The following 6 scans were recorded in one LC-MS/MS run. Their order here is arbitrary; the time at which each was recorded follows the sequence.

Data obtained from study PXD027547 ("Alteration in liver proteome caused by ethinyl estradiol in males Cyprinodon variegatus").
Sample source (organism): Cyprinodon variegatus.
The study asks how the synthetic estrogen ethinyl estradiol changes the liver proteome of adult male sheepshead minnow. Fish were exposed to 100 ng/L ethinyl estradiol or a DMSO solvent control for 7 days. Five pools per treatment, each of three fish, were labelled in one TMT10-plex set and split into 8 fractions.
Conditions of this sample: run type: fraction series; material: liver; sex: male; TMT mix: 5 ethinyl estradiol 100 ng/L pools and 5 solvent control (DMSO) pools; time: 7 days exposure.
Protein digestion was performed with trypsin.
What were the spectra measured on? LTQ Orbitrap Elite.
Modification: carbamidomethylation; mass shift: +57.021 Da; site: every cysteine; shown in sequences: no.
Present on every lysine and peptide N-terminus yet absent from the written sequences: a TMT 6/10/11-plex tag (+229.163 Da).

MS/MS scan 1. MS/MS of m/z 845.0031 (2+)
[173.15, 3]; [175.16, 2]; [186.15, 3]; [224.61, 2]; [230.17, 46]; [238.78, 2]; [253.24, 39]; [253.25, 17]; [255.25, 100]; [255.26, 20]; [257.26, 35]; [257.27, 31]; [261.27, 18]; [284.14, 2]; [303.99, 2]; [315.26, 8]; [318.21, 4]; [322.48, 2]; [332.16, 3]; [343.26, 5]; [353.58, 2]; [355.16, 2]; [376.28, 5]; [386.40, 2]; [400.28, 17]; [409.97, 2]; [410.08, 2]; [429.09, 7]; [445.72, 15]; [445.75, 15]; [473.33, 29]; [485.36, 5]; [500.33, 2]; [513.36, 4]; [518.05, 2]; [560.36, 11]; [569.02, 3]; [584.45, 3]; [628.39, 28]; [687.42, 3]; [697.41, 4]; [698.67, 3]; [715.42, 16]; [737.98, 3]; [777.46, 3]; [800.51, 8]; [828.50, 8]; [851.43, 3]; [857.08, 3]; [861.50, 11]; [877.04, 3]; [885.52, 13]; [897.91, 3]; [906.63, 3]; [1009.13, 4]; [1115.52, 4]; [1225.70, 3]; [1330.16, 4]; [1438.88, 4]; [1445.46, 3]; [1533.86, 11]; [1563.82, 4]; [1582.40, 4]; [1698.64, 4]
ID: LGLDSLGPFSPK - secure, 99%
Annotated peaks: 230.17 is tag ion | 315.26 is a1 | 332.16 is int PFS | 343.26 is b1 | 376.28 is y1 | 400.28 is b2 | 473.33 is y2 | 485.36 is a3 | 513.36 is b3 | 560.36 is y3 | 628.39 is b4 | 697.41 is b5-H2O | 715.42 is b5 | 800.51 is a6 | 828.50 is b6 | 861.50 is y6 | 885.52 is b7
RT: 152.9 min

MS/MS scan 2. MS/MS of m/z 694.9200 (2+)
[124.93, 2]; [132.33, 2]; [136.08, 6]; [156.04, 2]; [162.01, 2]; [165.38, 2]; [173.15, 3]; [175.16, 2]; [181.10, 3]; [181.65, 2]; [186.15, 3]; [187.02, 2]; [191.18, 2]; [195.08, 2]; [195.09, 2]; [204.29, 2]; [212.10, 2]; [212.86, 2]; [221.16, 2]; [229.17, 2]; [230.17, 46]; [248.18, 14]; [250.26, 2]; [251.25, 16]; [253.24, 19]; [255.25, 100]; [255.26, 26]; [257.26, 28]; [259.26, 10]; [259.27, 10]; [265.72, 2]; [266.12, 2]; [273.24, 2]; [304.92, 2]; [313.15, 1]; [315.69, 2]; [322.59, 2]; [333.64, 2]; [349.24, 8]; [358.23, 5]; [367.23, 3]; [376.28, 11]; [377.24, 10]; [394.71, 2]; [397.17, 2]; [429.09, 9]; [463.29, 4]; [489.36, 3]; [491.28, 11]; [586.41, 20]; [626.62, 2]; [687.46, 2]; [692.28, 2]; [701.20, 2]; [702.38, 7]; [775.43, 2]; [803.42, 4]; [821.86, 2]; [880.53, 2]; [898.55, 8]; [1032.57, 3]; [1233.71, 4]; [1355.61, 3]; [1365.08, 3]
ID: FNPNTPLK - secure, 99%
Annotated peaks: 230.17 is tag ion | 349.24 is a1 | 376.28 is y1 | 377.24 is b1 | 463.29 is a2 | 489.36 is y2 | 491.28 is b2 | 586.41 is y3 | 687.46 is y4 | 702.38 is b4 | 775.43 is a5 | 803.42 is b5 | 898.55 is y6
RT: 99.1 min

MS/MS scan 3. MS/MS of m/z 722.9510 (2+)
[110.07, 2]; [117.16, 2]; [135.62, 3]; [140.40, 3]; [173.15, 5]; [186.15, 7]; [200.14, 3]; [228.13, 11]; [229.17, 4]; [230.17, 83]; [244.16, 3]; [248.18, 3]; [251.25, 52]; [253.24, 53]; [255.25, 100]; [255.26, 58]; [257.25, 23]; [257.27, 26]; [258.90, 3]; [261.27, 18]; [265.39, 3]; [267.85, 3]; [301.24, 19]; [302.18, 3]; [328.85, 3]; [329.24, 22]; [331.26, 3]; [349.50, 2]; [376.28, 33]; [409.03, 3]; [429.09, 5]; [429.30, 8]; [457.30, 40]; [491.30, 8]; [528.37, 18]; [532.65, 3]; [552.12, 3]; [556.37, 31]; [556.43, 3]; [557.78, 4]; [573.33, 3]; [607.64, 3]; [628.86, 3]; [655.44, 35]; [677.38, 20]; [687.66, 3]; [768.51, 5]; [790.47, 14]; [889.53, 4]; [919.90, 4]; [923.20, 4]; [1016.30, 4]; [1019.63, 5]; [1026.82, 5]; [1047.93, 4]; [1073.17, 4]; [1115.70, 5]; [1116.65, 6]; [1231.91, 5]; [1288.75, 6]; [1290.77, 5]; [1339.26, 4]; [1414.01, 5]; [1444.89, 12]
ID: VQVVLWDK - secure, 99%
Annotated peaks: 230.17 is tag ion | 301.24 is a1 | 329.24 is b1 | 376.28 is y1 | 429.30 is a2 | 457.30 is b2 | 491.30 is y2 | 528.37 is a3 | 556.37 is b3 | 655.44 is b4 | 677.38 is y3 | 768.51 is b5 | 790.47 is y4 | 889.53 is y5 | 1444.89 is p
RT: 134.2 min

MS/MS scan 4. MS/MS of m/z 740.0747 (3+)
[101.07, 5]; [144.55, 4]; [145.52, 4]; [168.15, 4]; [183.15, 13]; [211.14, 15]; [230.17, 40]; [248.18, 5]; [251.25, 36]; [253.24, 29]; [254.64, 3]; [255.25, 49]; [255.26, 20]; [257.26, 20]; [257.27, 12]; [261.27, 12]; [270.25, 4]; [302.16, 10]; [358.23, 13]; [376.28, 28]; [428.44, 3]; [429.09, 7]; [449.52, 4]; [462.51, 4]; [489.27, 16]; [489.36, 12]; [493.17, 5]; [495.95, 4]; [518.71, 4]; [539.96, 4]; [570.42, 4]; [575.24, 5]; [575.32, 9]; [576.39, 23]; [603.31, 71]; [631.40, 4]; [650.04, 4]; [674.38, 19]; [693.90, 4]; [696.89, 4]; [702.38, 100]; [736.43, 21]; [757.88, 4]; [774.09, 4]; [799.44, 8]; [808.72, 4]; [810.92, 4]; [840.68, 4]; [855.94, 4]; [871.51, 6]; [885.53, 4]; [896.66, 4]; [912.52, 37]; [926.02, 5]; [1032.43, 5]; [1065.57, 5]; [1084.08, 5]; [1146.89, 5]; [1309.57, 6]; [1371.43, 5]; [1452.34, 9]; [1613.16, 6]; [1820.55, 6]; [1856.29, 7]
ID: QMNVPIIQNSQCSLK - secure, 99%
Annotated peaks: 101.07 is imm. Q | 183.15 is int PI-CO | 211.14 is int PI | 230.17 is tag ion | 358.23 is b1 | 376.28 is y1 | 489.27 is b2 | 489.36 is y2 | 575.32 is a3 | 576.39 is y3 | 603.31 is b3 | 674.38 is a4 | 702.38 is b4 | 736.43 is y4 | 799.44 is b5 | 912.52 is b6
RT: 120.5 min

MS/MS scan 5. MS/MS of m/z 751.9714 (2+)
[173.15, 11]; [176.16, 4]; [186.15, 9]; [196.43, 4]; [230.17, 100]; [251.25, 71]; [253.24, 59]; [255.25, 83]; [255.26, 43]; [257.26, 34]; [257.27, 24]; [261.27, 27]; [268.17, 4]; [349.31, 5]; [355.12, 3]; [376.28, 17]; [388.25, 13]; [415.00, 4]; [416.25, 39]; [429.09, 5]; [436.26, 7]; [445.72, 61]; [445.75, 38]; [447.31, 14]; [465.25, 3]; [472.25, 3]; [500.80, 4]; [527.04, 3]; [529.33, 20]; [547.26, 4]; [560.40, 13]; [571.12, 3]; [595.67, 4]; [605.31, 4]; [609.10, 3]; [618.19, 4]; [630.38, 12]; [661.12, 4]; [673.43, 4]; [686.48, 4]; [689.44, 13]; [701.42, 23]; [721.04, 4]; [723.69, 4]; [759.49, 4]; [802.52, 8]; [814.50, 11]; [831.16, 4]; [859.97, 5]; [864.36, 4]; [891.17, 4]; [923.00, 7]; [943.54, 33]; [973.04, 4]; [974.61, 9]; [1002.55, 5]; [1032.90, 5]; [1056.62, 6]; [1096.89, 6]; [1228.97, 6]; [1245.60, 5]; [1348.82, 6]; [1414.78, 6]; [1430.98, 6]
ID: WITALELAK - secure, 99%
Annotated peaks: 230.17 is tag ion | 376.28 is y1 | 388.25 is a1 | 416.25 is b1 | 447.31 is y2 | 529.33 is b2 | 560.40 is y3 | 630.38 is b3 | 689.44 is y4 | 701.42 is b4 | 802.52 is y5 | 814.50 is b5 | 943.54 is b6 | 974.61 is y7 | 1056.62 is b7
RT: 159.7 min

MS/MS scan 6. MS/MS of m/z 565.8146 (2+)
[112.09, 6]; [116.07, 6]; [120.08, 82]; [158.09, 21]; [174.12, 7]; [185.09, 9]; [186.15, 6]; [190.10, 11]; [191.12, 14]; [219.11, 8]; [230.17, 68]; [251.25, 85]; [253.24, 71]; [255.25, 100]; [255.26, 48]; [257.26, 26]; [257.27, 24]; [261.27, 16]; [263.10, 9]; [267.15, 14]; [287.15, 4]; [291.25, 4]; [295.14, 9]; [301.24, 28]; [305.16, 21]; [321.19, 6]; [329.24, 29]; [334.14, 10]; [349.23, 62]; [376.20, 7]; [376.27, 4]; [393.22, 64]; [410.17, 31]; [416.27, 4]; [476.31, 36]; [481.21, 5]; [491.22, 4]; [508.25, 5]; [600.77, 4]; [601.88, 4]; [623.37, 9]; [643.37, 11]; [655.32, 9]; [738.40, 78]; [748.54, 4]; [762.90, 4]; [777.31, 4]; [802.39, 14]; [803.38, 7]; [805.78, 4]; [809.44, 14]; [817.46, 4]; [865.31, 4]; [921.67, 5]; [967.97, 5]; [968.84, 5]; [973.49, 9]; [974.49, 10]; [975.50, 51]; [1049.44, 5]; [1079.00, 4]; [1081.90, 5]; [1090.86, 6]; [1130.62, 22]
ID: VFFDAFR - secure, 99%
Annotated peaks: 112.09 is imm. R-NH3 | 120.08 is imm. F | 158.09 is y1-NH3 | 230.17 is tag ion | 301.24 is a1 | 305.16 is y2-NH3 | 329.24 is b1 | 334.14 is int FDA | 376.20 is y3-NH3 | 393.22 is y3 | 410.17 is int FFD | 476.31 is b2 | 481.21 is int FFDA | 491.22 is y4-NH3 | 508.25 is y4 | 623.37 is b3 | 655.32 is y5 | 738.40 is b4 | 802.39 is y6 | 809.44 is b5 | 1130.62 is p
RT: 145.4 min